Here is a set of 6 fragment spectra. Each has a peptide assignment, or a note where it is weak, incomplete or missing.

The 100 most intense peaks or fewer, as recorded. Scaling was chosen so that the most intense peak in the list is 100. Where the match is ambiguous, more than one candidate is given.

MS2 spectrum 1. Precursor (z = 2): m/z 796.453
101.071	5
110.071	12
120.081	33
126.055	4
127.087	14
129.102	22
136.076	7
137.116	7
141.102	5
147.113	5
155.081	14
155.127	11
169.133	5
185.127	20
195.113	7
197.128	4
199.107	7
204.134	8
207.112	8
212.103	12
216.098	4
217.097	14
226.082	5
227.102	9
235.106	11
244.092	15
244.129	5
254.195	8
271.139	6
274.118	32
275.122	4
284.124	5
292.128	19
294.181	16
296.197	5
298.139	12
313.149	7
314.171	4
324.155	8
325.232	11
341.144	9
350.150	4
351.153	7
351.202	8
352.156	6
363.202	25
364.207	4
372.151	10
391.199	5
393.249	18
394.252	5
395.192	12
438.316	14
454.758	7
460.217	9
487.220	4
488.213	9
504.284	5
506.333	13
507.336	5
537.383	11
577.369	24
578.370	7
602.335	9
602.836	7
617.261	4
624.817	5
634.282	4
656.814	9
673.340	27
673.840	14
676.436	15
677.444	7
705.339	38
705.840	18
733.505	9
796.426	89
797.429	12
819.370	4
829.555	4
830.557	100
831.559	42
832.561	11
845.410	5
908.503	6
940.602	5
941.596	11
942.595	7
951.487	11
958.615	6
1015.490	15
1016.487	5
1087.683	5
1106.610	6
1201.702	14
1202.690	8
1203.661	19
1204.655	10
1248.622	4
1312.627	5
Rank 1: FSGVNEQPPVVLAVK[Label:13C(6)15N(2)] (prob. 0.99)
PTMs: a heavy SILAC label on K15 | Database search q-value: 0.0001
Peak labels:
* 101.071 = immonium Q
* 120.081 = immonium F
* 137.116 = y1-H2O
* 155.127 = y1
* 207.112 = a2
* 217.097 = b2-H2O
* 235.106 = b2
* 244.129 = internal SGV
* 254.195 = y2
* 271.139 = internal GVN
* 274.118 = b3-H2O
* 275.122 = b3-H2O iso1
* 292.128 = b3
* 294.181 = internal PPV
* 296.197 = internal PVV
* 325.232 = y3
* 363.202 = a4
* 364.207 = a4 iso1
* 372.151 = internal NEQ
* 391.199 = b4
* 393.249 = internal PPVV
* 394.252 = internal PPVV iso1
* 438.316 = y4
* 488.213 = b5-NH3
* 506.333 = internal PPVVL
* 507.336 = internal PPVVL iso1
* 537.383 = y5
* 577.369 = internal PPVVLA
* 578.370 = internal PPVVLA iso1
* 617.261 = b6-NH3
* 634.282 = b6
* 733.505 = y7
* 830.557 = y8
* 831.559 = y8 iso1
* 832.561 = y8 iso2
* 941.596 = y9-NH3
* 942.595 = y9-NH3 iso1
* 958.615 = y9
* 1201.702 = y11

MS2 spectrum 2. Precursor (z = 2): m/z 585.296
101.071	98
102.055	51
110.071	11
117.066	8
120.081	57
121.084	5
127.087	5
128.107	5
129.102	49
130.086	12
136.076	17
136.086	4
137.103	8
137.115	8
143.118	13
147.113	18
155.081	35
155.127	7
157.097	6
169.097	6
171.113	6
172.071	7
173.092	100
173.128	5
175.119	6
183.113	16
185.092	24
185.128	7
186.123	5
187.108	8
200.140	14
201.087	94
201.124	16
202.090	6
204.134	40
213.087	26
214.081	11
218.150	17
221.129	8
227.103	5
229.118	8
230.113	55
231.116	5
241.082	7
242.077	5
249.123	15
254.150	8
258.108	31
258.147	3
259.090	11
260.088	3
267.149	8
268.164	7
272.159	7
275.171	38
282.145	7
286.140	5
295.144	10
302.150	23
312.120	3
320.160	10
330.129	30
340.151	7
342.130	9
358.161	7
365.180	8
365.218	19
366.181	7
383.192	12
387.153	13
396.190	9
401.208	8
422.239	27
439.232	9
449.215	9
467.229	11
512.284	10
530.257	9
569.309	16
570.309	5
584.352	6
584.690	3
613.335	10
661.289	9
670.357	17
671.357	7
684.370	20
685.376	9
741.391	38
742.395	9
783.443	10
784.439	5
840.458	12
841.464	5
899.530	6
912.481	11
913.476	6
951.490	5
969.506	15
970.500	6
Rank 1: none found

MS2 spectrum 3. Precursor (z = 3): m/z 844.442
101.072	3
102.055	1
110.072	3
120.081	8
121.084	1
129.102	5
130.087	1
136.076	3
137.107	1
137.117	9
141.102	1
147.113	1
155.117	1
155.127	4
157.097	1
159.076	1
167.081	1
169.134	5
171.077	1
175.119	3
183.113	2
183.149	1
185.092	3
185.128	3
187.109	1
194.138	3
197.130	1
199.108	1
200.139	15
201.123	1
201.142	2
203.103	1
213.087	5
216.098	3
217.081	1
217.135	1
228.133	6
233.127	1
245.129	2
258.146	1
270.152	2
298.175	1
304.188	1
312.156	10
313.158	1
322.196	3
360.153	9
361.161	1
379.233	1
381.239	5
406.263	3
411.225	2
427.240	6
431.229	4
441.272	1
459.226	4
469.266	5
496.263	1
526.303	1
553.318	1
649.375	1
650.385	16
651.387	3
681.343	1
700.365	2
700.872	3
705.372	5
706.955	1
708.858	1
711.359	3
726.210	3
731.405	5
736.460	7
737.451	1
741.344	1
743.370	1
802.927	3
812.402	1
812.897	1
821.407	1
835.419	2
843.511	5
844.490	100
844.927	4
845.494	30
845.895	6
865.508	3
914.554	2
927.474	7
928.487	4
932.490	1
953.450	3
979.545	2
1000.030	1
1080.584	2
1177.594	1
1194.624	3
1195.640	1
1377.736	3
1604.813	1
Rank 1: GK[Label:13C(6)15N(2)]QFPDFVPVDVNTDTIPFK[Label:13C(6)15N(2)]DK[Label:13C(6)15N(2)] (prob. 0.99)
PTMs: a heavy SILAC label on K2, a heavy SILAC label on K20 and a heavy SILAC label on K22 | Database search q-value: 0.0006
Peak labels:
* 101.072 = immonium Q
* 120.081 = immonium F
* 121.084 = immonium F iso1
* 137.117 = y1-H2O
* 155.127 = y1
* 194.138 = b2
* 270.152 = y2
* 304.188 = b3-H2O
* 312.156 = internal PVD
* 313.158 = internal PVD iso1
* 322.196 = b3
* 360.153 = internal FPD
* 381.239 = internal PFK[Label:13C(6)15N(2)]
* 406.263 = y3
* 411.225 = internal VPVD
* 441.272 = a4
* 459.226 = internal PDFV
* 469.266 = b4
* 496.263 = internal PFK[Label:13C(6)15N(2)]D
* 650.385 = y5
* 651.387 = y5 iso1
* 681.343 = b6
* 802.927 = y14++
* 927.474 = b8
* 932.490 = b17-H2O++
* 979.545 = y8
* 1080.584 = y9
* 1177.594 = y10-NH3
* 1194.624 = y10

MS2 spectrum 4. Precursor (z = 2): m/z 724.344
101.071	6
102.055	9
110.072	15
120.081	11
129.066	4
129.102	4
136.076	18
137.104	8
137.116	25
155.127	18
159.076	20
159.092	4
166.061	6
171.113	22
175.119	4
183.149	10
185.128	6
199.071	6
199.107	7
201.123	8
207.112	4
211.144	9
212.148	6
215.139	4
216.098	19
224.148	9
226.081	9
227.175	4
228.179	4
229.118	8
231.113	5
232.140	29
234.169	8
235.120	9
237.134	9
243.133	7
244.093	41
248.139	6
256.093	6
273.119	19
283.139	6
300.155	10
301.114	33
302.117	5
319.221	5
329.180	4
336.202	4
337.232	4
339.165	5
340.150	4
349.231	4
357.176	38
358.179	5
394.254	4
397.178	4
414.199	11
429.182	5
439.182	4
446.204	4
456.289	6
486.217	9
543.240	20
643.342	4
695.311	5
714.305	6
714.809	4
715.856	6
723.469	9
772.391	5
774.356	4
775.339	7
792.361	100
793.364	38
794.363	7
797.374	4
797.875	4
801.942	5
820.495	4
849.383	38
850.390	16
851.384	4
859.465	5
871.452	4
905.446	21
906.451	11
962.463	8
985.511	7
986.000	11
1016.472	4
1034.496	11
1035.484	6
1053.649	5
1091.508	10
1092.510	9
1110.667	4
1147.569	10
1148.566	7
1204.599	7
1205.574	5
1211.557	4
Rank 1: NELE[Carbamidomethyl]IPGQYDGR (prob. 0.75); or anything else (prob. 0.25)
Peak labels:
* 101.071 = immonium Q
* 102.055 = immonium E
* 136.076 = immonium Y
* 175.119 = y1
* 216.098 = a2
* 226.081 = b2-H2O
* 232.140 = y2
* 244.093 = b2
* 283.139 = internal PGQ
* 329.180 = a3
* 339.165 = b3-H2O
* 340.150 = b3-NH3
* 357.176 = b3
* 358.179 = b3 iso1
* 446.204 = internal PGQY
* 543.240 = b4
* 695.311 = y6
* 774.356 = y7-H2O
* 775.339 = y7-NH3
* 792.361 = y7
* 793.364 = y7 iso1
* 794.363 = y7 iso2
* 905.446 = y8
* 906.451 = y8 iso1
* 1091.508 = y9
* 1092.510 = y9 iso1
* 1204.599 = y10

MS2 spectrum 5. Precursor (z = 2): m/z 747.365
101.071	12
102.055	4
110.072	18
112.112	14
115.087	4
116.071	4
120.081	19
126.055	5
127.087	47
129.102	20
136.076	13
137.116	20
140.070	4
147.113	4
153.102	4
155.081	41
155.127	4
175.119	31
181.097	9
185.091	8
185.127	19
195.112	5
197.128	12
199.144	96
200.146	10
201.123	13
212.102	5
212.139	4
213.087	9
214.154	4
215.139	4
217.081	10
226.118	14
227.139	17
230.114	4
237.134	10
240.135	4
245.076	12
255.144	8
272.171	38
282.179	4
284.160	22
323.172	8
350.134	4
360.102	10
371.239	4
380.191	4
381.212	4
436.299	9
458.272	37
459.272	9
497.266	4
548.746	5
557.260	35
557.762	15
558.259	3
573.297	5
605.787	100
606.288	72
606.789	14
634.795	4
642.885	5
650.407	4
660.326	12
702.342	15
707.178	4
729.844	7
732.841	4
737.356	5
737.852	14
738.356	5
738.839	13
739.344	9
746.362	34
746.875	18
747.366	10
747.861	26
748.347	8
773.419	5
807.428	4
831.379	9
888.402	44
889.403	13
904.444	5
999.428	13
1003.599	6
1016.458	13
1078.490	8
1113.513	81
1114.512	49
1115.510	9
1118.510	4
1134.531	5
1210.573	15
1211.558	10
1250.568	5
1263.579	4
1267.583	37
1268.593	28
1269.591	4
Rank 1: [Delta:H(2)C(2)]-SLGPPQGEEDSVPR (prob. 0.75); or anything else (prob. 0.25)
Peak labels:
* 101.071 = immonium Q
* 102.055 = immonium E
* 127.087 = internal GP-CO
* 155.081 = internal GP
* 175.119 = y1
* 195.112 = internal PP
* 197.128 = internal VP
* 199.144 = a2
* 200.146 = a2 iso1
* 217.081 = internal ED-CO
* 226.118 = internal PQ
* 227.139 = b2
* 245.076 = internal ED
* 255.144 = y2-NH3
* 272.171 = y2
* 284.160 = b3
* 323.172 = internal PPQ
* 371.239 = y3
* 380.191 = internal GPPQ
* 381.212 = b4
* 458.272 = y4
* 459.272 = y4 iso1
* 548.746 = y10-NH3++
* 557.260 = y10++
* 557.762 = y10++ iso1
* 558.259 = y10++ iso2
* 573.297 = y5
* 605.787 = y11++
* 606.288 = y11++ iso1
* 606.789 = y11++ iso2
* 702.342 = y6
* 747.366 = precursor++
* 831.379 = y7
* 888.402 = y8
* 889.403 = y8 iso1
* 999.428 = y9-NH3
* 1016.458 = y9
* 1113.513 = y10
* 1114.512 = y10 iso1
* 1115.510 = y10 iso2
* 1210.573 = y11
* 1250.568 = y12-NH3
* 1267.583 = y12
* 1268.593 = y12 iso1
* 1269.591 = y12 iso2

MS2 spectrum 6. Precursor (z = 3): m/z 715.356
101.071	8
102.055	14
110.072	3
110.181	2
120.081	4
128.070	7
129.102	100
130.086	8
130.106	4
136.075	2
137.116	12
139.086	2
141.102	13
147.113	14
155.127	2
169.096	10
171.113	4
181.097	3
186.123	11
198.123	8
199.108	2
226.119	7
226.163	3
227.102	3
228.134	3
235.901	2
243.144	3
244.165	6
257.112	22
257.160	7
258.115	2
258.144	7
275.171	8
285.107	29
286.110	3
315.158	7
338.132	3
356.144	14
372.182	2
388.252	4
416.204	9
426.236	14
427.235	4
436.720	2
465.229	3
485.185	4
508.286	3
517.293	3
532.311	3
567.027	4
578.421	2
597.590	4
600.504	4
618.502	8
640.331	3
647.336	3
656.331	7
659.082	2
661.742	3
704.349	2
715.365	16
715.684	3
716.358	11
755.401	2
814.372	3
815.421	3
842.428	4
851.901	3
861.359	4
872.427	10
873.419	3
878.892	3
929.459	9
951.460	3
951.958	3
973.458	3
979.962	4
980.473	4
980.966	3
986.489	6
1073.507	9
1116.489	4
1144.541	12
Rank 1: GKGSLGSQGAK[Carbamidomethyl]DEPEEELQK (prob. 0.15); or GKGSLGSQGAKD[Carbamidomethyl]EPEEELQK (prob. 0.05); or GKGSLGSQGAKDE[Carbamidomethyl]PEEELQK (prob. 0.05); or anything else (prob. 0.75)
Peak labels (best match):
* 101.071 = immonium Q
* 102.055 = immonium E
* 129.102 = y1-H2O
* 130.086 = y1-NH3
* 130.106 = y1-H2O iso1
* 147.113 = y1
* 169.096 = b2-NH3
* 186.123 = b2
* 226.119 = b3-NH3
* 243.144 = b3
* 257.160 = y2-H2O
* 258.144 = y2-NH3
* 275.171 = y2
* 315.158 = y5-NH3++
* 338.132 = internal EPE-H2O
* 356.144 = internal EPE
* 372.182 = internal AK[Carbamidomethyl]D
* 388.252 = y3
* 426.236 = b5-NH3
* 436.720 = y7++
* 485.185 = internal EPEE
* 517.293 = y4
* 814.372 = b16++
* 872.427 = y7
* 878.892 = b17++
* 951.460 = y17++
* 951.958 = y17++ iso1
* 979.962 = y18++
* 1116.489 = y9

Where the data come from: In terms of species, the sample is from Homo sapiens. Proteins were digested with trypsin. Recorded with HCD fragmentation (instrument: Q Exactive).